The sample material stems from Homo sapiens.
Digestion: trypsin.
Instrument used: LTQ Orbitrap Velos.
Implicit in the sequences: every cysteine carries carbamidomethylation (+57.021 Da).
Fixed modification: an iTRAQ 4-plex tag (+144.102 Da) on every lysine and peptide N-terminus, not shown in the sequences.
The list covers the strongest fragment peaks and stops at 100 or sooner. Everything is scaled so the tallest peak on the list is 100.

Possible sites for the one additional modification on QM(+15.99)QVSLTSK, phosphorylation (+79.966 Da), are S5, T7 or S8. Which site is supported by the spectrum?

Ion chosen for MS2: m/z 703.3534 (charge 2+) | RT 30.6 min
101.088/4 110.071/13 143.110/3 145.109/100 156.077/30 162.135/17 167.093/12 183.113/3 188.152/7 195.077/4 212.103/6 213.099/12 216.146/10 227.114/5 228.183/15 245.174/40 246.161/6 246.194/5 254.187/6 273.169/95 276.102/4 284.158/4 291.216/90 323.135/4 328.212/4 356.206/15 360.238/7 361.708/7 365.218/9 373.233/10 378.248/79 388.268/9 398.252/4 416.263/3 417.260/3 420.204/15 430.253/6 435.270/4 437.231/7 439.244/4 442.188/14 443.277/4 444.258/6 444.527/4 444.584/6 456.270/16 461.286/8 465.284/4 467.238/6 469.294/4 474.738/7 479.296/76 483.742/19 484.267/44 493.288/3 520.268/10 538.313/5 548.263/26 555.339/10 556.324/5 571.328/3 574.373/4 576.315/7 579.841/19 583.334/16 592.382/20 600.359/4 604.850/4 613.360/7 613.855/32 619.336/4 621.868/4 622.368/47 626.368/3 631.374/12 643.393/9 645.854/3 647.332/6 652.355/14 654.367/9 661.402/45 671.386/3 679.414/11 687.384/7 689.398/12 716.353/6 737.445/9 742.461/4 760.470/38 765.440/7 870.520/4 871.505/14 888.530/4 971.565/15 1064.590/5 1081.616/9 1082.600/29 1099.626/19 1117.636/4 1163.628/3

Looking at y3 at 479.296 and y4 at 592.382, the match is with S5, not with T7. Localization to S5 is in line with y2 at 378.248, y3 at 479.296 and y4 at 592.382; localization to S8 is not. The modification lies on S5, hence QM(+15.99)QVS(+79.97)LTSK.

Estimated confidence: 0.99
Peaks accounted for:
145.109	tag ion
245.174	a1
273.169	b1
276.102	int M(+15.99)Q
291.216	y1
356.206	b2-CH4SO
360.238	y2-H2O
378.248	y2
420.204	b2
461.286	y3-H2O
479.296	y3
484.267	b3-CH4SO
520.268	a3
548.263	b3
574.373	y4-H2O
583.334	b4-CH4SO
592.382	y4
619.336	a4
647.332	b4
654.367	parent-H3PO4++
661.402	y5-H3PO4
716.353	b5-H3PO4
760.470	y6-H3PO4
888.530	y7-H3PO4